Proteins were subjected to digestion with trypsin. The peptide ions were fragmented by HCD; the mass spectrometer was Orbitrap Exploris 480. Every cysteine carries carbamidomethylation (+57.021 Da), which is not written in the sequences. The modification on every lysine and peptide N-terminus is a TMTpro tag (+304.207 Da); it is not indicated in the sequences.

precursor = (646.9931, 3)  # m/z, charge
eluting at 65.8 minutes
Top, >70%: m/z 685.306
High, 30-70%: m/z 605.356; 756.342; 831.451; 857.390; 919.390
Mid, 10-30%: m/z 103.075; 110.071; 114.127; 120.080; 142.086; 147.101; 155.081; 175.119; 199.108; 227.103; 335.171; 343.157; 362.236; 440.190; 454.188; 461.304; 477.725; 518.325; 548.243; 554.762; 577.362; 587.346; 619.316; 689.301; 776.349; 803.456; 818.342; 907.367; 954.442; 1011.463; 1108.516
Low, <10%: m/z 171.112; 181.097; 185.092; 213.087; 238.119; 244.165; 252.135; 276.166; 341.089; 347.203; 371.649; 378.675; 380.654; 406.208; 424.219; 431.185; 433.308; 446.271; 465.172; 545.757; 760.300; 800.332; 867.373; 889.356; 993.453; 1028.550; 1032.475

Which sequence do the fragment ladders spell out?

Since the precursor at m/z 646.9931 has charge 3+, its neutral mass is 1937.957 Da.

Take water plus a proton (19.018) as the start and read the y series from the C-terminus:
y1 175.119: +156.101 = R
y ion 685.306: +510.187 = a gap (residues unknown)
y ion 756.342: +71.036 = A
y ion 857.390: +101.048 = T
y ion 954.442: +97.052 = P
y ion 1011.463: +57.021 = G
y ion 1108.516: +97.053 = P
Between the last y ion and the whole peptide (MH+): 830.45 = a gap (residues unknown)

b-ion ladder, read starting at the N-terminus, from a single proton (1.007):
b1 362.236: +361.229 = G with the terminal +304.21
b2 461.304: +99.068 = V
b3 518.325: +57.021 = G
b4 605.356: +87.031 = S
b6 831.451: +226.095 = a gap that could be E + P

These singly charged ions give only part of the sequence: GVGS(226.095 Da)PGPTA(510.187 Da)R.

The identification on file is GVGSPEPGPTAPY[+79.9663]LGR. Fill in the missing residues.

PE weighs 226.095, for the gap of 226.095.
PY[+79.9663]LG weighs 510.188, for the gap of 510.187.
The peptide's calculated mass is 1937.957 Da.

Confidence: very strong, 99%
Explained peaks:
175.119	y1
685.306	y5
343.157	y5^2
756.342	y6
378.675	y6^2
857.390	y7
954.442	y8
477.725	y8^2
1011.463	y9
1108.516	y10
554.762	y10^2
362.236	b1
461.304	b2
518.325	b3
605.356	b4
831.451	b6
993.453	y9-18
545.757	y10-18^2
587.346	b4-18
433.308	a2
577.362	a4
803.456	a6
155.081	int. PG
171.112	int. LG
181.097	int. PT-18
185.092	int. SP
199.108	int. PT
227.103	int. PE
252.135	int. PGP
341.089	int. PY[+79.9663]
424.219	int. PGPTA